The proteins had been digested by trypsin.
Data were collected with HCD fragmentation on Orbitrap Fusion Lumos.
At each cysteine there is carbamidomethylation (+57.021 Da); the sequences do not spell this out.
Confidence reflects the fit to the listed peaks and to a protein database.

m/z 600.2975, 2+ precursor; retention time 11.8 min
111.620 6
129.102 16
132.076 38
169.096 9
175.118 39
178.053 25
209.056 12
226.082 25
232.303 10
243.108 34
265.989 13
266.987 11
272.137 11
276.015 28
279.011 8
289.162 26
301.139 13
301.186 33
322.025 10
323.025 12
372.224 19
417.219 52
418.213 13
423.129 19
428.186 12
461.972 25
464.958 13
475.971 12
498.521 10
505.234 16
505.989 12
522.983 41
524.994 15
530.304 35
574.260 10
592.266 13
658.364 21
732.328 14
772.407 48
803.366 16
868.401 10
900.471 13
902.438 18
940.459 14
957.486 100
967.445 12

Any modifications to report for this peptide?
None.

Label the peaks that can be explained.
175.118 y1, 289.162 y2, 417.219 y3, 530.304 y4, 658.364 y5, 772.407 y6, 900.471 y7, 957.486 y8, 243.108 b2, 428.186 b4, 940.459 y8-NH3, 226.082 b2-NH3, 272.137 a3

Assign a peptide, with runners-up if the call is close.
NQGQNQIQNR
Estimated probability: 0.99

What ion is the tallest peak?
m/z: 957.486 | Ion: y8 | Description: the last 8 residues (GQNQIQNR), charge 1+

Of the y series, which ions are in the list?
y1, y2, y3, y4, y5, y6, y7 and y8.

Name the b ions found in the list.
b2 and b4.

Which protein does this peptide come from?
RRM domain-containing protein (AN1_LOCUS1429, A0A654EBF5), residues 294 to 303; it is shared, with other genes numbering 1.